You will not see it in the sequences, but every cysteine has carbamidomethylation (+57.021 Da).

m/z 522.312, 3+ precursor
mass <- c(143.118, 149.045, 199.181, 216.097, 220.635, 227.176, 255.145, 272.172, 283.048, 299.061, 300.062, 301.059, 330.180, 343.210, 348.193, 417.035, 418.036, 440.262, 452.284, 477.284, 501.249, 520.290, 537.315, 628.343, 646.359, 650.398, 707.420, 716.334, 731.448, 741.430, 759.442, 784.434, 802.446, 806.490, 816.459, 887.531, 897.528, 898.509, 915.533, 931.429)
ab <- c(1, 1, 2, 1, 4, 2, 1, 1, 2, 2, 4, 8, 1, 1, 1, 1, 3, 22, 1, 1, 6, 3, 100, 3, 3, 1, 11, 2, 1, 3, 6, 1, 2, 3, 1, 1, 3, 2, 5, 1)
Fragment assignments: {"272.17": "y2", "343.21": "y3", "440.26": "y4", "220.64": "y4++", "537.32": "y5", "650.40": "y6", "707.42": "y7", "806.49": "y8", "227.18": "b2", "646.36": "b6", "759.44": "b7", "915.53": "b9", "255.15": "y2-NH3", "520.29": "y5-NH3", "628.34": "b6-H2O", "741.43": "b7-H2O", "897.53": "b9-H2O", "898.51": "b9-NH3", "199.18": "a2", "731.45": "a7", "887.53": "a9", "330.18": "internal-FSL-H2O", "348.19": "internal-FSL"}
Putative peptide: LLGQFSLVGIPPAPR [very strong, 99%]
Mods: none | Calculated mass: 1563.9137 Da | Backbone bonds with an ion: 9 of 14 | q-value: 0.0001 | Observed mass: 1563.914 Da | Order not shown by the fragments: G3-S6, P14-R15

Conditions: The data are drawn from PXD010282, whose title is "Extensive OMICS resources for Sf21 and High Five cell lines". The study covers Spodoptera frugiperda and Trichoplusia ni. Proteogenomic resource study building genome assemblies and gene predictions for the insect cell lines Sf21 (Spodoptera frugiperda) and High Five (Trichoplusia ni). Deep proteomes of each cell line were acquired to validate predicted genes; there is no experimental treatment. The sample: strain: High Five; material: cells; extract: tryptic peptides, high pH reversed-phase prefractionated; method: MaxQuant Andromeda peak list, HCD FTMS. Peptides were produced with trypsin as the protease. These are deconvoluted peaks, so an ion of higher charge, the precursor included, can appear at its 1+ m/z.